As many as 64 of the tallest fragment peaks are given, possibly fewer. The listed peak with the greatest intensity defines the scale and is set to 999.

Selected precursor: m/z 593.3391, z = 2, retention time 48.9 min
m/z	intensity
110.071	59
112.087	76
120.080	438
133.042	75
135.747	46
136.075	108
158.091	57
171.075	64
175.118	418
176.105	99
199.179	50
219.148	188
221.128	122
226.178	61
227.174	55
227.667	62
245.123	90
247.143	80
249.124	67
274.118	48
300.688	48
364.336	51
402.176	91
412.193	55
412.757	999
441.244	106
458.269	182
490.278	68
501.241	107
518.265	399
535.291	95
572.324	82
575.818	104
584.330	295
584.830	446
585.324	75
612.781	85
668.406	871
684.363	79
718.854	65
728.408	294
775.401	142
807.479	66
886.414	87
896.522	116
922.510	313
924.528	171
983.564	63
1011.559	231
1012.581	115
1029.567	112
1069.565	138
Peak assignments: 112.087 R-NH3 immonium, 120.080 F immonium, 158.091 y1-NH3, 175.118 y1, 219.148 a2, 245.123 y2-NH3, 247.143 b2, 412.757 y7^2, 441.244 y4-NH3, 458.269 y4, 490.278 a4, 501.241 b4-NH3, 518.265 b4, 535.291 y9-NH3^2, 584.330 p-H2O^2, 584.830 p-NH3^2, 668.406 y6, 728.408 b6, 807.479 y7-NH3, 922.510 y8-NH3, 924.528 b8, 983.564 a9, 1011.559 b9, 1069.565 y9-NH3
Candidates, best first:
1. VFDRPLPVSR, probability 99%
Modifications: none; Elemental formula: C54H88N16O14; Monoisotopic mass: 1184.6666 Da; Error: -2.5 ppm; Share of listed intensity explained: 74%; From protein: Proteasome subunit alpha type-1 (PSMA1, P25786); Organism: Homo sapiens; Peptide ends: one end was not made by the enzyme; Residues whose order the peaks leave open: V1-F2, P5-L6, P7-V8

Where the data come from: This sample is of Homo sapiens origin. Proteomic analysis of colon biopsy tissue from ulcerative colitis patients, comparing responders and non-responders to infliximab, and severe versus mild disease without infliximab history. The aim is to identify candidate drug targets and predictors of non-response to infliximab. The sample: material: colon biopsy tissue; clinical group: severe ulcerative colitis; treatment: none (no infliximab history). Enzyme used for proteolysis: trypsin. MS2 spectra: HCD, acquired on Orbitrap Exploris 480.